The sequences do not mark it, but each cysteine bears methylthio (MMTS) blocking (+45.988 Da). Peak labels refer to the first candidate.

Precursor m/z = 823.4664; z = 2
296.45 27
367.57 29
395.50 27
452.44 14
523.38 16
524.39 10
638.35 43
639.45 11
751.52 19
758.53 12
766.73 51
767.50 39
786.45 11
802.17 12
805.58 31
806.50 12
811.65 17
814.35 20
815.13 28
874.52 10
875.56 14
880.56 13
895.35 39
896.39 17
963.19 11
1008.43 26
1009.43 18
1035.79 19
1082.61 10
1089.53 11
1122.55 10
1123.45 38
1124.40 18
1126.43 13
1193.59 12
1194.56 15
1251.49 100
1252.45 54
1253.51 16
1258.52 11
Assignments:
766.73: y7
895.35: y8
751.52: b7
880.56: b8
296.45: a3
524.39: y5 or b5
1122.55: y10 or b10
1193.59: y11 or b11
814.35: precursor-H2O^2
896.39: y8 isotope
Candidate: LPLEAQVEIEAIAHI
Match probability: 90%
Mods: none
Explained intensity: 24%
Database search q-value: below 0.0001
Precursor neutral mass: 1644.918 Da
Order taken from the database: L1-V7, I9-I15

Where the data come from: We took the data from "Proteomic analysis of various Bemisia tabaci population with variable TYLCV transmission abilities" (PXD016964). Species sampled: Bemisia tabaci. Conditions of this sample: material: whole adult insects; medium: cotton seedlings. Proteolytic enzyme: trypsin. Instrument = LTQ Orbitrap Velos. Fragment tolerance: 0.5 m/z.